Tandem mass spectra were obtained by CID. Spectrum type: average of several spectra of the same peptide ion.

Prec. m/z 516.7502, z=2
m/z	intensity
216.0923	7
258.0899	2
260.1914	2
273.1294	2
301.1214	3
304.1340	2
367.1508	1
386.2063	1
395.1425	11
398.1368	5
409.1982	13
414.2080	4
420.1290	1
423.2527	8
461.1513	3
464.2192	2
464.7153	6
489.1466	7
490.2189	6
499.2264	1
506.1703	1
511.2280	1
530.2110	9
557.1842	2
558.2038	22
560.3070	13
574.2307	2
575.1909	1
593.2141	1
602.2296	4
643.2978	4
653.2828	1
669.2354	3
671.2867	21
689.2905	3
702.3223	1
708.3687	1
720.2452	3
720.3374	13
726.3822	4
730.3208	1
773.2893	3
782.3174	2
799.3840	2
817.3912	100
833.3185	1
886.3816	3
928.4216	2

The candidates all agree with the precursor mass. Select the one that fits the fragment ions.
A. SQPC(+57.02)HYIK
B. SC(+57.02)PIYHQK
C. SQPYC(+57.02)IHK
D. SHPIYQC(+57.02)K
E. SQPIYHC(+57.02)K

SQPC(+57.02)HYIK, option A.

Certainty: 99%
Annotated peaks:
b2: 216.09
internal PC(+57.02): 258.09
y2: 260.19
internal HY-CO: 273.13
internal HY: 301.12
internal PC(+57.02)H: 395.14
y6²⁺: 409.20
internal HYI: 414.21
y3: 423.25
internal C(+57.02)HY: 461.15
y7-NH3²⁺: 464.72
internal PC(+57.02)HY: 558.20
y4: 560.31
internal C(+57.02)HYI: 574.23
b5-NH3: 593.21
internal PC(+57.02)HYI: 671.29
y5: 720.34
b6: 773.29
y6: 817.39
b7: 886.38
y7-NH3: 928.42